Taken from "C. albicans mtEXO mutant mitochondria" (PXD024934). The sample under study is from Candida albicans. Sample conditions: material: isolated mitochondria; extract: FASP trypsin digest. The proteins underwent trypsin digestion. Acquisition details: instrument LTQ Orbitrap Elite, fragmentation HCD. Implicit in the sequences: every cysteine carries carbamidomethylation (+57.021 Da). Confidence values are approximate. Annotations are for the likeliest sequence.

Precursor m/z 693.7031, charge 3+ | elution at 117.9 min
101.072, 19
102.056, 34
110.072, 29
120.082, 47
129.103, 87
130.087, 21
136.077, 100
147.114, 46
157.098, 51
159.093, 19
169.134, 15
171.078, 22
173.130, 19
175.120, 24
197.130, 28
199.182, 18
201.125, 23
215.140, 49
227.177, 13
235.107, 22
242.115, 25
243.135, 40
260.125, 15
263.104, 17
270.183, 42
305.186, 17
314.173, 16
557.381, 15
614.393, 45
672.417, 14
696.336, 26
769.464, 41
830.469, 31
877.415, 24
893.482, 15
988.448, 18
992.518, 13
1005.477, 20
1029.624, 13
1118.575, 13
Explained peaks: 102.06 [E immonium] | 129.10 [y(1)-18] | 130.09 [y(1)-17] | 136.08 [Y immonium] | 147.11 [y(1)] | 201.13 [y(2)-17] | 215.14 [a(2)] | 243.14 [b(2)] | 305.19 [y(3)] | 314.17 [b(3)] | 614.39 [y(6)] | 830.47 [y(8)]
Peptide: LEAYVASVESTVTDPVLSAK - fairly confident
Modifications: none
Formula: C92H151N21O33
Calculated monoisotopic mass: 2078.0783 Da
Matched intensity: 44%
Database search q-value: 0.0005
Order not shown by the fragments: L1-E2, Y4-V12, T13-D14, P15-L17, S18-A19